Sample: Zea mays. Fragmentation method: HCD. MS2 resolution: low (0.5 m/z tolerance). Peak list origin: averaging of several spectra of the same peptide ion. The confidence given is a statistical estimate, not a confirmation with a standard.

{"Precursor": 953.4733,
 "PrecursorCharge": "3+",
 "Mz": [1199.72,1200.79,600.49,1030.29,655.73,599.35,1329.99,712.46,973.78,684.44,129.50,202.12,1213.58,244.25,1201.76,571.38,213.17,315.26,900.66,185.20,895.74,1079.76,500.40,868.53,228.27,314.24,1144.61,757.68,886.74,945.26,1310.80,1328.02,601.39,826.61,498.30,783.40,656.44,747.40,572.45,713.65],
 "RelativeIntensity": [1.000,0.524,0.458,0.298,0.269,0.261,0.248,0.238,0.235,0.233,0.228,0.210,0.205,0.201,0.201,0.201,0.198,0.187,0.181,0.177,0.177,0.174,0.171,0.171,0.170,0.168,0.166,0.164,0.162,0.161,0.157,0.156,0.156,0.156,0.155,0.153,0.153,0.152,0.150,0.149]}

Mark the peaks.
{"y_2 +PK": 244.25, "y_3 +A": 315.26, "y_6 +GAK": 571.38, "y_7 +L": 684.44, "y_9 +TD": 900.66, "y_12 +PSD": 1199.72, "y_12^2+": 600.49, "y_17^2+": 895.74, "y_18^2+ +V": 945.26, "y_19^2+ +G": 973.78, "y_20^2+ +I": 1030.29, "y_21^2+ +V": 1079.76, "b_2 +SN": 202.12, "y_13-NH3": 1310.80, "b_2-NH3": 185.20, "b_5-NH3": 498.30, "b_8-NH3": 783.40, "y_15^2+ or b_15-H2O^2+": 757.68, "y_26^3+ or y_17-H2O^2+": 886.74, "y_12 isotope": 1200.79}

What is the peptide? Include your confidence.
SNPDTGEVIGVFESVQPSDTDLGAKAPK (prob. 0.99)

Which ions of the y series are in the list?
y2, y3, y6, y7, y9, y12, y17, y18, y19, y20 and y21.

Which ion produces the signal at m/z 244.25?
The ion observed at m/z 244.25 is y_2. It represents the last 2 residues (PK), charge 1+.